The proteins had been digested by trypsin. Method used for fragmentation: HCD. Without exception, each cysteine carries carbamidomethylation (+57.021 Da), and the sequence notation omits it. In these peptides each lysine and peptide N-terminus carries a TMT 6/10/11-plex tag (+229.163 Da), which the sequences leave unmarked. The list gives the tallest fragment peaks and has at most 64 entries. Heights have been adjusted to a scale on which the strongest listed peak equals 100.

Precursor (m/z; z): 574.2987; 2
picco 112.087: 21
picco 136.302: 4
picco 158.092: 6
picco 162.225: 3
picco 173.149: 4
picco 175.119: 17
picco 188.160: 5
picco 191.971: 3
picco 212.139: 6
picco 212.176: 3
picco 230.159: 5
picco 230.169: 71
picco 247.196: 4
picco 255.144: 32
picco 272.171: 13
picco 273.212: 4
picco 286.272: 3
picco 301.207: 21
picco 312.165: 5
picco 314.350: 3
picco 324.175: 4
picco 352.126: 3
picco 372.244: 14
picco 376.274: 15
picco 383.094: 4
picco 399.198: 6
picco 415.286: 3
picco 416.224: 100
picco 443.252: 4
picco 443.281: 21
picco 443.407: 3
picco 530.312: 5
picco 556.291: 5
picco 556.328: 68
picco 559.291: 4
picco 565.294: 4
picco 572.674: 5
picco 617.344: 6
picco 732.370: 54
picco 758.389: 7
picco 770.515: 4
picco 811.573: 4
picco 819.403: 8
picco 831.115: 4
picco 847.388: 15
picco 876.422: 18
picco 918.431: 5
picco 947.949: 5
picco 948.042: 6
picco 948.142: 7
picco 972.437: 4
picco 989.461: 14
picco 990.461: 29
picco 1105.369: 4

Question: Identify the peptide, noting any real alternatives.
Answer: AAASSDSGPR (0.99)

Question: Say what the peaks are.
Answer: 112.09 immonium R-NH3 | 158.09 y1-NH3 | 175.12 y1 | 230.17 whole tag | 255.14 y2-NH3 | 272.17 y2 | 273.21 a1 | 301.21 b1 | 312.17 y3-NH3 | 372.24 b2 | 399.20 y4-NH3 | 415.29 a3 | 416.22 y4 | 443.28 b3 | 530.31 b4 | 565.29 precursor-H2O(2+) | 617.34 b5 | 732.37 b6 | 819.40 b7 | 847.39 y9 | 876.42 b8

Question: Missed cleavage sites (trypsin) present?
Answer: No missed sites.